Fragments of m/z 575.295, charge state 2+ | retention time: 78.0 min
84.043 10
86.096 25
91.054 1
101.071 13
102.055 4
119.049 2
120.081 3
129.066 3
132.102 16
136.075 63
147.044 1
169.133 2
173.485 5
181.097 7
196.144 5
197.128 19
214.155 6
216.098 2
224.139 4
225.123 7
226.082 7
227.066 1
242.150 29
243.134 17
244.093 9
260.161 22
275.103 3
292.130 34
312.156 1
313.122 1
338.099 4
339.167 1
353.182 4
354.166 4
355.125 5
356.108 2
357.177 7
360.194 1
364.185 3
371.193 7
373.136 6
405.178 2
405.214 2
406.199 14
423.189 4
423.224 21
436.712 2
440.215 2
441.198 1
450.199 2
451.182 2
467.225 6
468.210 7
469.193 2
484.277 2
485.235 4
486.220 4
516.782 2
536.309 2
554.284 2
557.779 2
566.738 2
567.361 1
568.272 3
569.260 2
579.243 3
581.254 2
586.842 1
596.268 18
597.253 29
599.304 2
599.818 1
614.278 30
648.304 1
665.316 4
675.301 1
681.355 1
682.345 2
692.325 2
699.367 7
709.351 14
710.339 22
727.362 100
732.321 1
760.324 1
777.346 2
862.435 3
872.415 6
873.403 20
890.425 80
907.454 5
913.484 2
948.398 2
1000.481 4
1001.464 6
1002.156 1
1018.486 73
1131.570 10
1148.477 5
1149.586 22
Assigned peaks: 132.102 [y1]; 260.161 [y2]; 423.224 [y3]; 536.309 [y4]; 242.150 [b2]; 371.193 [b3]; 485.235 [b4]; 614.278 [b5]; 727.362 [b6]; 890.425 [b7]; 1018.486 [b8]; 243.134 [y2-NH3]; 405.214 [y3-H2O]; 406.199 [y3-NH3]; 224.139 [b2-H2O]; 225.123 [b2-NH3]; 353.182 [b3-H2O]; 354.166 [b3-NH3]; 467.225 [b4-H2O]; 468.210 [b4-NH3]; 596.268 [b5-H2O]; 597.253 [b5-NH3]; 709.351 [b6-H2O]; 710.339 [b6-NH3]; 872.415 [b7-H2O]; 873.403 [b7-NH3]; 1000.481 [b8-H2O]; 1001.464 [b8-NH3]; 101.071 [a1]; 214.155 [a2]; 699.367 [a6]; 862.435 [a7]; 1149.586 [precursor]; 216.098 [int. EN-CO]; 226.082 [int. EN-H2O]; 244.093 [int. EN]; 292.130 [int. YQ]; 339.167 [int. LEN-H2O]; 355.125 [int. ENE-H2O]; 357.177 [int. LEN]; 373.136 [int. ENE]; 486.220 [int. LENE]; 86.096 [imm. L/I]; 102.055 [imm. E]; 136.075 [imm. Y]
Possible sequences:
  QLENEIYQI | very strong, 99%
Theoretical neutral mass: 1148.5714 Da | Matched intensity: 83% | Bond coverage: 7 of 8 | Neutral mass: 1148.575 Da

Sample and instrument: Taxonomy: Homo sapiens. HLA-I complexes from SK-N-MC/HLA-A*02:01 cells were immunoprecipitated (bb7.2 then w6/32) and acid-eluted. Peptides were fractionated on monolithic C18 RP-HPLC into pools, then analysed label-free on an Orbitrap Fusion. Experimental condition: run type: fraction series; strain: SK-N-MC expressing HLA-A*02:01; material: cells; health: Ewing sarcoma; treatment: untreated; extract: HLA class I peptides (bb7.2 immunoprecipitation); fraction: 2. Take into account that no protease digestion was applied to these peptides. MS/MS acquired on Orbitrap Fusion.